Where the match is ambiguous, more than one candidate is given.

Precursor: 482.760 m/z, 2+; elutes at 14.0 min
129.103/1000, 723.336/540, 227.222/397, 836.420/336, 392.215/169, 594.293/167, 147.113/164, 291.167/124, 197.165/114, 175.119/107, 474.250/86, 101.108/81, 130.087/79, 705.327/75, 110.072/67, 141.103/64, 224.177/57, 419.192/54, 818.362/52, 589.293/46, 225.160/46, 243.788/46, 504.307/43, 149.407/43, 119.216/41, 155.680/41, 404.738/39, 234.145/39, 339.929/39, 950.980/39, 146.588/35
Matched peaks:
* 101.108 = a1
* 129.103 = y1-18
* 130.087 = y1-17
* 147.113 = y1
* 224.177 = b2-18
* 225.160 = b2-17
* 234.145 = y2
* 291.167 = y3
* 392.215 = y4
* 474.250 = precursor-17^2
* 594.293 = y6
* 705.327 = y7-18
* 723.336 = y7
* 836.420 = y8
Putative peptide: KLEAMTGSK
Confidence: confident
Lower-ranked matches: none close
Mods: none; Molecular formula: C40H73N11O14S; Calculated monoisotopic mass: 963.5059 Da; Protein: Vinculin (vclb, A0A0S2I7K2); Precursor neutral mass: 963.505 Da

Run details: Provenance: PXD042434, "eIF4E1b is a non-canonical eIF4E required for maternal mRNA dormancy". This sample is of Danio rerio origin. The digesting enzyme was trypsin. Fragmentation by HCD.